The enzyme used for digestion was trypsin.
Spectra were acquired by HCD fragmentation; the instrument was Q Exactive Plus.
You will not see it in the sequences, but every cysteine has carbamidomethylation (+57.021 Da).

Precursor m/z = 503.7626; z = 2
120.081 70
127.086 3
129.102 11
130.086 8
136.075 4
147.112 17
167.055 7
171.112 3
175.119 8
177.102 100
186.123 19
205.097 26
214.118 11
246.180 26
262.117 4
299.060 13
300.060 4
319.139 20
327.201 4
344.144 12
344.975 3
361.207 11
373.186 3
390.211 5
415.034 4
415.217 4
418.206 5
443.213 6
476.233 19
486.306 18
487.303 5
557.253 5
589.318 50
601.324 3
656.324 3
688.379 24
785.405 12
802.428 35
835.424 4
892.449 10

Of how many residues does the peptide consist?
The peptide has 9 residues.

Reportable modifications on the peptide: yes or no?
The answer is no.

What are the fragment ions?
177.102 (a2), 120.081 (imm(F)), 589.318 (y5), 802.428 (y7), 205.097 (b2), 246.180 (y2), 688.379 (y6), 319.139 (b3), 186.123 (internal NV-CO), 476.233 (y4), 147.112 (y1), 785.405 (y7-NH3), 344.144 (internal IDD), 129.102 (y1-H2O), 214.118 (internal NV), 361.207 (y3), 130.086 (y1-NH3), 443.213 (internal VIDD), 418.206 (b4), 390.211 (a4), 262.117 (internal FN), 327.201 (internal NVI)

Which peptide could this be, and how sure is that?
GFNVIDDVK
Posterior probability: 0.99